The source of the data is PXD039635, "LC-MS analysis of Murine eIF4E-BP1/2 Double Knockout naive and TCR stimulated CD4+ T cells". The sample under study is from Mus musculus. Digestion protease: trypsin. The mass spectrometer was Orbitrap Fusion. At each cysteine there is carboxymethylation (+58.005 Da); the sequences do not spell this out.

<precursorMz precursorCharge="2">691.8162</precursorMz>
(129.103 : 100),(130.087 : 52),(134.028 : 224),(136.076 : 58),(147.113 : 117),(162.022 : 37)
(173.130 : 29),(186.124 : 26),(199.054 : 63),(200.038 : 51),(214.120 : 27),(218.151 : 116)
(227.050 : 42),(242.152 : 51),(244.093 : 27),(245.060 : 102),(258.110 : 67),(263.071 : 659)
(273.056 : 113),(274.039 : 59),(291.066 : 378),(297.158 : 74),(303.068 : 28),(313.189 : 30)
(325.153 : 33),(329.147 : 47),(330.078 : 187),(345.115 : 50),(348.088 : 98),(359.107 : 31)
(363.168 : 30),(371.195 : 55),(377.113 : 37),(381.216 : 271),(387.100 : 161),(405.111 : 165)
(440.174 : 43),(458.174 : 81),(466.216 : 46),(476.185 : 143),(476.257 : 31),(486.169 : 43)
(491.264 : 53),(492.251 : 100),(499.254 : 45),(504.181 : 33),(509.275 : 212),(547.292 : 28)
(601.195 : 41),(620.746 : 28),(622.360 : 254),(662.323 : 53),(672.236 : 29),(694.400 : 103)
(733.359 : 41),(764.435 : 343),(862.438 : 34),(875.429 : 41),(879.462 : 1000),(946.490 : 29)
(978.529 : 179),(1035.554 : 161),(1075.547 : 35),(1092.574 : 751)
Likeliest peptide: CEGGVDAALQYAK - 0.98
Precursor mass error: -0.4 ppm
Share of listed intensity explained: 84%
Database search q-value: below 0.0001
From protein: Rho GTPase-activating protein 45 (Arhgap45, Q3TBD2)
Protein's organism: Mus musculus
Measured neutral mass: 1381.618 Da
Peak assignments: 129.103: y1-H2O, 130.087: y1-NH3, 134.028: a1, 136.076: immonium Y, 147.113: y1, 214.120: internal-GGV, 218.151: y2, 242.152: internal-LQ, 244.093: internal-EGG, 258.110: internal-DAA, 263.071: a2, 273.056: b2-H2O, 291.066: b2, 313.189: internal-ALQ, 329.147: internal-GGVD, 330.078: b3-H2O, 348.088: b3, 363.168: internal-QYA, 371.195: internal-DAAL, 377.113: a4, 381.216: y3, 387.100: b4-H2O, 405.111: b4, 476.185: a5, 486.169: b5-H2O, 491.264: y4-H2O, 492.251: y4-NH3, 504.181: b5, 509.275: y4, 601.195: b6-H2O, 622.360: y5, 672.236: b7-H2O, 764.435: y7, 862.438: y8-NH3, 879.462: y8, 978.529: y9, 1035.554: y10, 1075.547: y11-NH3, 1092.574: y11